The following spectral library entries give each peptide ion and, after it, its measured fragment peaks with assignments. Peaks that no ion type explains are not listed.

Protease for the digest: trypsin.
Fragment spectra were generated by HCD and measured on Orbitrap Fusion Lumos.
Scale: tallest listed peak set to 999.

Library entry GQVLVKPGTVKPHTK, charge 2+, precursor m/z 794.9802
169.061 147 b2-NH3
185.165 65 int(VL-CO)
186.087 770 b2
207.124 24 int(PH-CO)
213.160 141 int(VL)
228.171 126 int(VK)
230.150 26 y2-H2O
235.119 288 int(PH)
238.119 25 int(PGT-H2O)
239.114 32 int(HT)
248.161 76 y2
256.129 54 int(PGT)
257.161 29 a3
268.129 33 b3-NH3
285.156 999 b3
312.228 30 int(VLV)
336.167 30 int(PHT)
353.219 63 b7-NH3++
355.198 76 int(PGTV)
367.208 39 y3-H2O
370.245 86 a4
381.213 37 b4-NH3
384.224 67 int(KPGT)
385.220 76 y3
398.240 349 b4
464.262 135 y4-H2O
469.313 58 a5
480.282 41 b5-NH3
482.272 433 y4
482.783 26 y9++
483.290 137 int(PGTVK)
497.308 100 b5
546.830 32 y10++
592.352 35 y5-H2O
610.366 78 y5
867.504 50 y8
946.546 100 y9-H2O
964.556 530 y9
1074.637 43 y10-H2O
1092.650 168 y10
1191.719 100 y11
1304.802 45 y12
P(correct): 99%